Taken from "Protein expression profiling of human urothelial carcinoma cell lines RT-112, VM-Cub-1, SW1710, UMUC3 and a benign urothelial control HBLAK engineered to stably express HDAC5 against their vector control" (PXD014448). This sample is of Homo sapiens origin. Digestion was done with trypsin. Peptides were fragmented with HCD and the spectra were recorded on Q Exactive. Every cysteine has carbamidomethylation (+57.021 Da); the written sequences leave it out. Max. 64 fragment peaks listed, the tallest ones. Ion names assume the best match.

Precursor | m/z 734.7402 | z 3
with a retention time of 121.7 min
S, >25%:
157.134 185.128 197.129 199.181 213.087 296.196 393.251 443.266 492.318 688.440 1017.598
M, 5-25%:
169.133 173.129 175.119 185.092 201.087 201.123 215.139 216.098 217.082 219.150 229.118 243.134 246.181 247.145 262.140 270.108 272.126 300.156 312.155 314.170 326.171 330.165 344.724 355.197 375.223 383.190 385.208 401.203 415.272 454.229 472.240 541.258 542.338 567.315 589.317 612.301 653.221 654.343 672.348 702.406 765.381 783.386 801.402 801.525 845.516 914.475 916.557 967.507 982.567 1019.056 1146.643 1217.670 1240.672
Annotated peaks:
246.181,y2 +VK
393.251,y3 +F
197.129,y3^2
492.318,y4 +V
296.196,y5^2 +V
688.440,y6 +P
344.724,y6^2
801.525,y7 +L
916.557,y8 +D
1017.598,y9 +T
1146.643,y10 +E
1217.670,y11 +A
185.128,b2 +AL
314.170,b3 +E
472.240,b5 +GT
672.348,b7 +LS
801.402,b8 +E
914.475,b9 +L
454.229,b5-H2O
567.315,b6-H2O
654.343,b7-H2O
783.386,b8-H2O
967.507,b10-H2O
157.134,a2
173.129,internal LS-CO
201.087,internal AE
201.123,internal LS
215.139,internal TL
217.082,internal SE
219.150,internal VF-CO
229.118,internal DL
243.134,internal LE
247.145,internal VF
272.126,internal AAE
300.156,internal LEG
312.155,internal LSE-H2O
326.171,internal DLP
330.165,internal LSE
385.208,internal ELAA
401.203,internal LEGT
443.266,internal PVVF
542.338,internal PVVFV
Candidate: ALEGTLSELAAETDLPVVFVK (0.99)
Formula: C100H164N22O33; Calculated monoisotopic mass: 2201.1831 Da; Precursor mass error: +7.1 ppm; Backbone bonds with an ion: 16 of 20; Protein's organism: Homo sapiens; Measured neutral mass: 2201.199 Da